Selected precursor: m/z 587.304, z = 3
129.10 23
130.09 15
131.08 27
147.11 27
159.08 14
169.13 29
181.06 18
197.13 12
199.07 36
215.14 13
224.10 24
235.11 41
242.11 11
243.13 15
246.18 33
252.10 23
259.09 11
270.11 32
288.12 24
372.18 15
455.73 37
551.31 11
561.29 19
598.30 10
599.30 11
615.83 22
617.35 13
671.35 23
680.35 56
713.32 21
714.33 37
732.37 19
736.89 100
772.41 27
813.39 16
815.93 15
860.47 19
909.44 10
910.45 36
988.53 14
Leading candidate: (+42.01)-SSALEELQKDLEEVK (99%)
Modifications: acetylation on the N-terminus
Calculated monoisotopic mass: 1758.8887 Da
Explained intensity: 63%
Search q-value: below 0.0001
From protein: Calcyclin-binding protein (CACYBP, Q3T168)
Protein positions: 2-16
Precursor neutral mass: 1758.890 Da
Stretches of unproven order: L11-E13
Assigned peaks: 129.10 -> y1-H2O, 130.09 -> y1-NH3, 131.08 -> internal SA-CO, 147.11 -> y1, 159.08 -> internal SA, 199.07 -> b2-H2O, 215.14 -> internal LE-CO, 243.13 -> internal LE, 246.18 -> y2, 259.09 -> internal EE, 270.11 -> b3-H2O, 288.12 -> b3, 372.18 -> internal LEE, 551.31 -> y9^2+, 615.83 -> y10^2+, 617.35 -> y5, 671.35 -> y11-H2O^2+, 680.35 -> y11^2+, 732.37 -> y6, 736.89 -> y12^2+, 772.41 -> y13^2+, 815.93 -> y14^2+, 860.47 -> y7, 988.53 -> y8

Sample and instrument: Taxonomy: Bos taurus. Sample conditions: strain: German Holstein; material: kidney cortex and medulla; medium: total mixed ration, 15% crude protein. The enzyme used for digestion was trypsin. Instrument = Q Exactive HF.